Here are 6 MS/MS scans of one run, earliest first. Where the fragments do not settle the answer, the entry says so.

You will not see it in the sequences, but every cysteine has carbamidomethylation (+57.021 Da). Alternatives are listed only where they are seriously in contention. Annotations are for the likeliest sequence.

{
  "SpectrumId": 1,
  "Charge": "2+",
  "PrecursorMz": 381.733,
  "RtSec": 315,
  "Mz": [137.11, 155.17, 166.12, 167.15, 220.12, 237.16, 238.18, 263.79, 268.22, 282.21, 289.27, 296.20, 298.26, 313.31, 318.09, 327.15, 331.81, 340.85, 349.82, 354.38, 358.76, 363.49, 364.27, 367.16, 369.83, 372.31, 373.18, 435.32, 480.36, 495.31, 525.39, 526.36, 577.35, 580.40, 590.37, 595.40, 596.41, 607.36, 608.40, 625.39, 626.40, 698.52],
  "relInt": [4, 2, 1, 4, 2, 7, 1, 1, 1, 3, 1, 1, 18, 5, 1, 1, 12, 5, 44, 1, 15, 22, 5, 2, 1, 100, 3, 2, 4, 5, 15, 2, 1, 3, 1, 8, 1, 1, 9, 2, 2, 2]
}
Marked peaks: 155.17 (y1 +K[Label:13C(6)15N(2)]), 525.39 (y5), 495.31 (b5), 608.40 (b6 +I), 137.11 (y1-H2O), 580.40 (a6), 372.31 (prec-H2O²⁺), 526.36 (y5+i)
Assignment: AR[Label:13C(6)15N(4)]GEAIK[Label:13C(6)15N(2)]
How sure: 35%
Other possibilities: nothing close

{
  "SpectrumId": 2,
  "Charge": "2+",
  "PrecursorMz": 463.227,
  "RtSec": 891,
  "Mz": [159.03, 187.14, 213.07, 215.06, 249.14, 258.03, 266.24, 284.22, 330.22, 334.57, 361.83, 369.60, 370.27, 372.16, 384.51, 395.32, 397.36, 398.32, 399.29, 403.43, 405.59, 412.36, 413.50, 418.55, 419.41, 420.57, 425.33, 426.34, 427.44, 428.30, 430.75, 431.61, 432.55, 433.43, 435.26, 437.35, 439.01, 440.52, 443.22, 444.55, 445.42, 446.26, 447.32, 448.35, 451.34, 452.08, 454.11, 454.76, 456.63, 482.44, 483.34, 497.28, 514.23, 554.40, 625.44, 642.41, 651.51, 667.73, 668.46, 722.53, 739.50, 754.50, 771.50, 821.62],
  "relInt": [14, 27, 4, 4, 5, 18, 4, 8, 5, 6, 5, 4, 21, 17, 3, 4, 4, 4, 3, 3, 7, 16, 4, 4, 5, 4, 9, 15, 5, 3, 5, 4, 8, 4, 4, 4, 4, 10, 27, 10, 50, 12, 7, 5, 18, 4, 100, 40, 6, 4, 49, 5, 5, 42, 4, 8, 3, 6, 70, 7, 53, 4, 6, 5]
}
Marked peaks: 284.22 (y2 +EK[Label:13C(6)15N(2)]), 412.36 (y3 +Q), 483.34 (y4 +A), 554.40 (y5 +A), 668.46 (y6 +N), 739.50 (y7 +A), 370.27 (y7²⁺), 187.14 (b2 +DA), 258.03 (b3 +A), 372.16 (b4 +N), 443.22 (b5 +A), 514.23 (b6 +A), 642.41 (b7 +Q), 771.50 (b8 +E), 266.24 (y2-H2O), 395.32 (y3-NH3), 425.33 (b5-H2O), 497.28 (b6-NH3), 159.03 (a2), 454.11 (prec-H2O²⁺), 413.50 (y3+i)
Assignment: DAANAAQEK[Label:13C(6)15N(2)]
How sure: 99%
Other possibilities: nothing close
Modified residues: a heavy SILAC label on K9; Explained intensity: 61%; Organism: Staphylococcus aureus; Stretches of unproven order: D1-A2

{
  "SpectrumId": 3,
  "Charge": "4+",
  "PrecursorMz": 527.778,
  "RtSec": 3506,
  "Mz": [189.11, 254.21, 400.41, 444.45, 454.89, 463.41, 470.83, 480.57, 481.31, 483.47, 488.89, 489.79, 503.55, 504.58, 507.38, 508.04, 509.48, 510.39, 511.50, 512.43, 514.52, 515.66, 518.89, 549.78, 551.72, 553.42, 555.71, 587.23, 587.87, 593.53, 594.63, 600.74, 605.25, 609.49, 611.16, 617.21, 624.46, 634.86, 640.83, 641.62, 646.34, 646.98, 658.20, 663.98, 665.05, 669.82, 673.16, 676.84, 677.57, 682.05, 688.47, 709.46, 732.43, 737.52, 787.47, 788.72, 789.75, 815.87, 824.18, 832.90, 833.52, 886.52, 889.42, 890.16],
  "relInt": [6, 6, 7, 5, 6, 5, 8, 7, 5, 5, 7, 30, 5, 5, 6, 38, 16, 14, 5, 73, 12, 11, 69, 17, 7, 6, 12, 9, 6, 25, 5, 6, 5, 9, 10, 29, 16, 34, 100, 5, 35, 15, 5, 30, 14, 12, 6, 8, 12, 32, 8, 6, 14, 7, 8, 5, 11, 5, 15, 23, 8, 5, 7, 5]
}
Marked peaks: 463.41 (y4), 646.34 (y11²⁺), 682.05 (y12²⁺ +A), 732.43 (y13²⁺ +T), 789.75 (y14²⁺ +N), 832.90 (y15²⁺ +S), 555.71 (y15³⁺), 889.42 (y16²⁺ +I), 593.53 (y16³⁺), 640.83 (y18³⁺ +AA), 669.82 (y19³⁺ +S), 189.11 (b2 +TS), 617.21 (y17³⁺ or a7)
Assignment: TSAAISNTASDVK[Label:13C(6)15N(2)]EYVGDK[Label:13C(6)15N(2)]K[Label:13C(6)15N(2)]
How sure: 99%
Other possibilities: nothing close
Modified residues: a heavy SILAC label on K13, a heavy SILAC label on K19 and a heavy SILAC label on K20; Explained intensity: 33%; Organism: Staphylococcus aureus; Stretches of unproven order: S10-V16, G17-K20

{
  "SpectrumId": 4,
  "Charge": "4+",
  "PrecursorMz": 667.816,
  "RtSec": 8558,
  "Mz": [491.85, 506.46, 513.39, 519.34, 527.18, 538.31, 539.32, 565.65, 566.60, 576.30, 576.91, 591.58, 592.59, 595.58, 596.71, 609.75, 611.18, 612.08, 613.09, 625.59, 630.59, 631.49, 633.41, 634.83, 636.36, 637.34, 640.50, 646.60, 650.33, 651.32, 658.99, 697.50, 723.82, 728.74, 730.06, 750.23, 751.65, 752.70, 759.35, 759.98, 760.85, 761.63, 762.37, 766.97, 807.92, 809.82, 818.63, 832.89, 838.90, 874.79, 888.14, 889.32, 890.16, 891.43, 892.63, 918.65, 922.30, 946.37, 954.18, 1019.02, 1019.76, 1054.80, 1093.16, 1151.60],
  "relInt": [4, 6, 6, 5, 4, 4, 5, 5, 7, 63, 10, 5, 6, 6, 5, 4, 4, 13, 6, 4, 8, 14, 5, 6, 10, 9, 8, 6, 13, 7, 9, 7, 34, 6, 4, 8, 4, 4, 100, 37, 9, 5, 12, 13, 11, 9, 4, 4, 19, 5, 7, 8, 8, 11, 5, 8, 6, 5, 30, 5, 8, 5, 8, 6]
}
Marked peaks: 631.49 (y5), 762.37 (y6 +M), 891.43 (y7 +E), 1151.60 (y9 +PY), 576.30 (y9²⁺), 612.08 (y10²⁺ +A), 723.82 (b12²⁺), 759.35 (b13²⁺ +A), 889.32 (b15²⁺ +PY), 954.18 (b16²⁺ +E), 636.36 (b16³⁺), 1019.76 (b17²⁺ +M), 1093.16 (b18²⁺ +F), 766.97 (b19³⁺ +L), 809.82 (b20³⁺ +E), 838.90 (b21³⁺ +S), 892.63 (y7+i)
Assignment: FK[Label:13C(6)15N(2)]DAMHLADFFDAPYEMFLESK[Label:13C(6)15N(2)]
How sure: 99%
Other possibilities: nothing close
Modified residues: a heavy SILAC label on K2 and a heavy SILAC label on K22; Explained intensity: 53%; Organism: Staphylococcus aureus; Stretches of unproven order: F1-D12, P14-Y15

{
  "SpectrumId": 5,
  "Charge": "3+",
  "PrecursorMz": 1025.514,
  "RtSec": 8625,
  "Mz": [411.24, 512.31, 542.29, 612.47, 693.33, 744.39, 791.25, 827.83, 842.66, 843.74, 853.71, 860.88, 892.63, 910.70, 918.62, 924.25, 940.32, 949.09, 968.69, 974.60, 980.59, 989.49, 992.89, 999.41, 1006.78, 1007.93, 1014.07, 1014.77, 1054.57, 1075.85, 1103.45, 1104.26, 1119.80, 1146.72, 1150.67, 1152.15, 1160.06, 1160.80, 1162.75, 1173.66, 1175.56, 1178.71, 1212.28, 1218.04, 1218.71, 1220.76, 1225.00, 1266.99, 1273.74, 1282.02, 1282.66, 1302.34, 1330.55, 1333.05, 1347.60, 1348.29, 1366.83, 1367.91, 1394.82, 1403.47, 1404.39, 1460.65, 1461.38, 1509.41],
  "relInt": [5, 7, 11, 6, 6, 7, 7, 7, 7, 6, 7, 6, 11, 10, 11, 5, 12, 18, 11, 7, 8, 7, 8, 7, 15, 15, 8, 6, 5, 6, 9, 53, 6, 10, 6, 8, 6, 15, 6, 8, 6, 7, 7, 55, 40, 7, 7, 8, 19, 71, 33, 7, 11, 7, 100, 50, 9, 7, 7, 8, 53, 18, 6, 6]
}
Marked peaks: 411.24 (y3 +PER[Label:13C(6)15N(4)]), 918.62 (y7), 827.83 (y13²⁺), 892.63 (y14²⁺ +E), 949.09 (y15²⁺ +L), 1104.26 (y17²⁺ +YF), 1160.80 (y18²⁺ +I), 1218.04 (y19²⁺ +D), 1282.02 (y20²⁺ +Q), 1347.60 (y21²⁺ +M), 1404.39 (y22²⁺ +L), 1460.65 (y23²⁺ +L), 1509.41 (y24²⁺ +P), 1006.78 (y24³⁺), 512.31 (b5), 1178.71 (b10), 1266.99 (b21-H2O²⁺), 940.32 (y15-H2O²⁺ or y15-NH3²⁺), 1273.74 (b11-H2O or y20-NH3²⁺)
Assignment: GPLLMQDIYFLEQMSQFDR[Label:13C(6)15N(4)]EVIPER[Label:13C(6)15N(4)]
How sure: 99%
Other possibilities: nothing close
Modified residues: a heavy SILAC label on R19 and a heavy SILAC label on R25; Explained intensity: 53%; Stretches of unproven order: Y9-F10, Q13-D18, R19-I22, P23-R25

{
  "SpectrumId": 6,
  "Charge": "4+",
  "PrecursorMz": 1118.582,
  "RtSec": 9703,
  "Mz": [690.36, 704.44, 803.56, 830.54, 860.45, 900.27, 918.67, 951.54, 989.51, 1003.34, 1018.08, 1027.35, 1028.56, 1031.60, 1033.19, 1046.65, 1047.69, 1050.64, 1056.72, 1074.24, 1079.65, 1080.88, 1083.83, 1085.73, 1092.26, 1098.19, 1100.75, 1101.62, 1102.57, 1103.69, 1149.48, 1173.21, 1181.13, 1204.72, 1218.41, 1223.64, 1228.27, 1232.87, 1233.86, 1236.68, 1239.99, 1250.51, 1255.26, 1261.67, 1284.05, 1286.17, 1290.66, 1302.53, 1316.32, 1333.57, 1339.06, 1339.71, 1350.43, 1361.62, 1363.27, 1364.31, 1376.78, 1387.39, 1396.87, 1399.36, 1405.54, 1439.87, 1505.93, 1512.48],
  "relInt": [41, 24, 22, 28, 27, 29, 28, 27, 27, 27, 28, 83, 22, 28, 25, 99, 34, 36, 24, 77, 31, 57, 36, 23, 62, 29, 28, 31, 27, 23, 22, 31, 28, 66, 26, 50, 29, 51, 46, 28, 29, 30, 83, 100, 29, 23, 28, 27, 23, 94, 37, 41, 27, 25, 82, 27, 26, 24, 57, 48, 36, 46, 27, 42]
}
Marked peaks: none
Assignment: none found

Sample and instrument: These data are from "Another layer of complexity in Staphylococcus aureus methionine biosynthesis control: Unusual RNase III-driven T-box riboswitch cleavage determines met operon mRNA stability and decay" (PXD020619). The sample analysed here came from Staphylococcus aureus subsp. aureus str. Newman. Digestion of the proteins employed trypsin. Fragment ions were generated by CID. Fragment tolerance: 0.5 m/z.